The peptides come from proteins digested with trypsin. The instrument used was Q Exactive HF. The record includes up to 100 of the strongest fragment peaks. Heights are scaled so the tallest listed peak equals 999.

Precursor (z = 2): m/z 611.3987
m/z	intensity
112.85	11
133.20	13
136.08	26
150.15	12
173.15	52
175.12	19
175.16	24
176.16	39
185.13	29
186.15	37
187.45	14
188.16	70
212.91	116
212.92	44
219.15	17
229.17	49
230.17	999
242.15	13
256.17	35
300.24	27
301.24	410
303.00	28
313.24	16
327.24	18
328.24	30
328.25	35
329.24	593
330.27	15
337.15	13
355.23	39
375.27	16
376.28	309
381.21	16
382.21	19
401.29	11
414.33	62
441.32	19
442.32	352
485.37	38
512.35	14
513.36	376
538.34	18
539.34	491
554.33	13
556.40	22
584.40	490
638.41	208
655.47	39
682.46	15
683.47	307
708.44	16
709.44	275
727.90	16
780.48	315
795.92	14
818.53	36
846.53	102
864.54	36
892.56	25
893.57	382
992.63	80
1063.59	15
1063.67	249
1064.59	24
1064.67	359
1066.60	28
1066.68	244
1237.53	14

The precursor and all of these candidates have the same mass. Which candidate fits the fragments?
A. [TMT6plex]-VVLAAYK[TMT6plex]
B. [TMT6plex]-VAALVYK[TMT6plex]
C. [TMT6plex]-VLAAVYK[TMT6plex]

C ([TMT6plex]-VLAAVYK[TMT6plex]).

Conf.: 0.99
What each peak is:
- 136.08: Y immonium
- 185.13: internal LA
- 230.17: cleaved tag
- 242.15: internal AAV
- 256.17: internal LAA
- 301.24: a1
- 329.24: b1
- 355.23: internal LAAV
- 376.28: y1
- 414.33: a2
- 442.32: b2
- 485.37: a3
- 513.36: b3
- 539.34: y2
- 556.40: a4
- 584.40: b4
- 638.41: y3
- 655.47: a5
- 683.47: b5
- 709.44: y4
- 780.48: y5
- 818.53: a6
- 846.53: b6
- 893.57: y6